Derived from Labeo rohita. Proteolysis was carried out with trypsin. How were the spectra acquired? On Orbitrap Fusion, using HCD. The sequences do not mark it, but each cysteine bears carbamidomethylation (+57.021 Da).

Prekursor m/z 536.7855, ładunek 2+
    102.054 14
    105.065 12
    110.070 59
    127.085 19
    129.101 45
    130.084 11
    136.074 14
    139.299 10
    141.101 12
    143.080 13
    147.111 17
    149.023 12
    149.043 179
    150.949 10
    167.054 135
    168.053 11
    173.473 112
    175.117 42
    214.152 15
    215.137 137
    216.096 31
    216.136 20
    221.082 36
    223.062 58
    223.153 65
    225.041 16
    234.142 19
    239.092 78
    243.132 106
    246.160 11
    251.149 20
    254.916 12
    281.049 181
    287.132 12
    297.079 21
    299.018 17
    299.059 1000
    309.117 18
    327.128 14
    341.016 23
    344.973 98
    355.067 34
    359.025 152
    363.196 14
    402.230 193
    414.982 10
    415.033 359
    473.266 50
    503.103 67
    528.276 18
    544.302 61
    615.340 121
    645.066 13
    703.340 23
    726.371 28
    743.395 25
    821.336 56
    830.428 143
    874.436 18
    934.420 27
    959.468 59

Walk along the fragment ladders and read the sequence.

At charge 2+, a precursor m/z of 536.7855 gives a neutral mass of 1071.556 Da.

The y ions, taken from the C-terminus, build up from water plus a proton (19.018):
y1 147.111: +128.093 = K
y2 234.142: +87.031 = S
y4 402.230: +168.088 = a mass that would fit A + P
y5 473.266: +71.036 = A
y6 544.302: +71.036 = A
y7 615.340: +71.038 = A
y8 743.395: +128.055 = Q
y9 830.428: +87.033 = S
y10 959.468: +129.040 = E
From the final y ion to the full peptide (MH+): 113.10 = L/I

Partial sequence: LESQAAA<gap 168.088>SK. Each L may be isoleucine.

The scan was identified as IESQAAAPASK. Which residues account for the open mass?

PA accounts for the 168.088 gap (calc. 168.090).
The whole peptide comes to 1071.556 Da, against 1071.556 measured.

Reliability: secure, 99%
Labelled peaks:
ion	m/z
y1	147.111
y2	234.142
y4	402.230
y5	473.266
y6	544.302
y7	615.340
y8	743.395
y9	830.428
y10	959.468
b2	243.132
y1-H2O	129.101
y1-NH3	130.084
y8-NH3	726.371
y8-H2O++	363.196
a2	215.137
internal-SQA	287.132
imm. E	102.054